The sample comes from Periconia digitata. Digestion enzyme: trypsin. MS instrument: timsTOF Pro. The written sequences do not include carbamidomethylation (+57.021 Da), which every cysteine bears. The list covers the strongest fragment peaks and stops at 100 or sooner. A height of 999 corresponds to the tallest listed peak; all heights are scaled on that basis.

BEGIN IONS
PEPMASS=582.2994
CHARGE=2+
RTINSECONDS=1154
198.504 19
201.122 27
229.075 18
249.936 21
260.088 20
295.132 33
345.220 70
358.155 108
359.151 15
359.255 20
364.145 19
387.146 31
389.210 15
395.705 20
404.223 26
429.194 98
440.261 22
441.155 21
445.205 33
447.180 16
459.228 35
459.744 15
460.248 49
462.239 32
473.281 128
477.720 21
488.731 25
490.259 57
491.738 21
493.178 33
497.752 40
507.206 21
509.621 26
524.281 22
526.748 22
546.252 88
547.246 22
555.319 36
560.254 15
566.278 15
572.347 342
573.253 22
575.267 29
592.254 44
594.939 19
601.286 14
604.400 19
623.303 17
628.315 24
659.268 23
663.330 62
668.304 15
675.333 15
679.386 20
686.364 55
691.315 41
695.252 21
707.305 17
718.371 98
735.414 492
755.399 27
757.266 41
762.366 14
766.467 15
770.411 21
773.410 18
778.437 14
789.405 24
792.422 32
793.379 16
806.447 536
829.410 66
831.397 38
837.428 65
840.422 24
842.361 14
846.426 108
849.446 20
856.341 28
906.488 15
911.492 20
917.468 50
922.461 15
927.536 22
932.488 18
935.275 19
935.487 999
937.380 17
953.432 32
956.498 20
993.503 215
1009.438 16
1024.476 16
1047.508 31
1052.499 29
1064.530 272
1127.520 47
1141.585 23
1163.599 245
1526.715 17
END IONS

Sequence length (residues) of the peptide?
Residues: 10.

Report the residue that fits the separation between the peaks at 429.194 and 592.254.
The separation is 163.060, consistent with tyrosine (Y) at residue mass 163.063.

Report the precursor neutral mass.
Neutral mass: 1162.584 Da; formula: (m/z − 1.00728) × 2.

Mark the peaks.
345.220	y3
473.281	y4
572.347	y5
735.414	y6
806.447	y7
935.487	y8
1064.530	y9
358.155	b3
429.194	b4
592.254	b5
691.315	b6
555.319	y5-NH3
718.371	y6-NH3
789.405	y7-NH3
917.468	y8-H2O
1047.508	y9-NH3
201.122	a2
663.330	a6
1163.599	precursor
364.145	internal EAY

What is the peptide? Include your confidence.
VEEAYVQGLR (confidence 99%)

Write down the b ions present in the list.
b3, b4, b5 and b6.